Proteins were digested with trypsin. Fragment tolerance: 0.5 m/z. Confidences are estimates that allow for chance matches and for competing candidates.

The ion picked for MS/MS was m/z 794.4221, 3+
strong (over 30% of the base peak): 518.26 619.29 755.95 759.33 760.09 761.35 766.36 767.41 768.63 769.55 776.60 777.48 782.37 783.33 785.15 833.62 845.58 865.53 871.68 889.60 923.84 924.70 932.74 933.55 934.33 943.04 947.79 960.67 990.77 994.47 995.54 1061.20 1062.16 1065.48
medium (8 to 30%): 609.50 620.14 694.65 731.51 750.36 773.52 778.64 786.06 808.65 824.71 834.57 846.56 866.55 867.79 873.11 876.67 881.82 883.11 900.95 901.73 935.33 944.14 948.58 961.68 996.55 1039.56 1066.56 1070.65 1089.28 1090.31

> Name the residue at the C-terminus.
Lysine, i.e. K.

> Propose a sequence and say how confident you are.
{"IQKFLSQPFQVAEVFTGQEGK": "high, 99%"}

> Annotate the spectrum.
518.26 is y5, 609.50 is b10^2+, 619.29 is y6, 694.65 is b12^2+, 766.36 is y7, 767.41 is y7 13C, 808.65 is b14^2+, 845.58 is b7, 865.53 is y8, 866.55 is y8 13C, 873.11 is b15-18^2+, 876.67 is y16^2+, 932.74 is b16^2+, 994.47 is y9, 1065.48 is y10, 1066.56 is y10 13C, 1070.65 is y19^2+

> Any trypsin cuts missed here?
1 (after K3).

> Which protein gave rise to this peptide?
ATP synthase subunit beta (A0A8W8M9U1), residues 458 to 478; it is shared, with other genes numbering 2.

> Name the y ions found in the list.
y5, y6, y7, y8, y9, y10, y16 and y19.

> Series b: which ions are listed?
b7, b10, b12, b14 and b16.